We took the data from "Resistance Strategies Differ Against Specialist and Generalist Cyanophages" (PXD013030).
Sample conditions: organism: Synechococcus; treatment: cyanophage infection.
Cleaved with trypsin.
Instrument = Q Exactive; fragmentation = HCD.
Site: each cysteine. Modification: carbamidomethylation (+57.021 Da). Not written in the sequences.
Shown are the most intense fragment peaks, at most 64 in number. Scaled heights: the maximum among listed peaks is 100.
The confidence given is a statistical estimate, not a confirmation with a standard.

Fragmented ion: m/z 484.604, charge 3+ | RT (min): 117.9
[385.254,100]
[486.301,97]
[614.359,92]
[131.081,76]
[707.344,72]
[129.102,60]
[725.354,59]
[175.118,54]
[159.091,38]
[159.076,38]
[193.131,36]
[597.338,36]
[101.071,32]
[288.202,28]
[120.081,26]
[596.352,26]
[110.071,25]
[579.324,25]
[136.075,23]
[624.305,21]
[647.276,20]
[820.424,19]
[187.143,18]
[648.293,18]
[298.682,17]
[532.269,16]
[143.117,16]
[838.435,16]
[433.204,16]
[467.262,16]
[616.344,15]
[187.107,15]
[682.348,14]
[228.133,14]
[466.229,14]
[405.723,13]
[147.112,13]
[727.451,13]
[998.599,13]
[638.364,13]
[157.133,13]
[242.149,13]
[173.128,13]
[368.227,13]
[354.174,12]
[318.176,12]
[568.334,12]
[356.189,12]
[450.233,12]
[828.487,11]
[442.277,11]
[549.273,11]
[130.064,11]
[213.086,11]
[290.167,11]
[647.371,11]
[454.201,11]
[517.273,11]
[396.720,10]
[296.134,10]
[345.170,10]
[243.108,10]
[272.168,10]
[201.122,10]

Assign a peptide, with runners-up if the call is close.
SATGHGLTLQTPIR, 0.99

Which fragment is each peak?
101.071 → imm. Q
110.071 → imm. H
131.081 → a2
159.076 → b2
175.118 → y1
193.131 → y3^2
242.149 → int(LQ)
288.202 → y2
296.134 → int(TGH)
298.682 → y5-H2O^2
354.174 → b8-H2O^2
368.227 → y3-NH3
385.254 → y3
454.201 → b5
486.301 → y4
568.334 → y10^2
596.352 → y5-H2O
597.338 → y5-NH3
614.359 → y5
624.305 → b7
638.364 → y12-H2O^2
647.371 → y12^2
707.344 → b8-H2O
725.354 → b8
727.451 → y6
820.424 → b9-H2O
828.487 → y7
838.435 → b9
998.599 → y9
Probable second peptide in the scan: VKGPYAWDVDGNK (3+, m/z 483.58): y1 147.112, y3 318.176, y4 433.204, y5 532.269, b6 616.344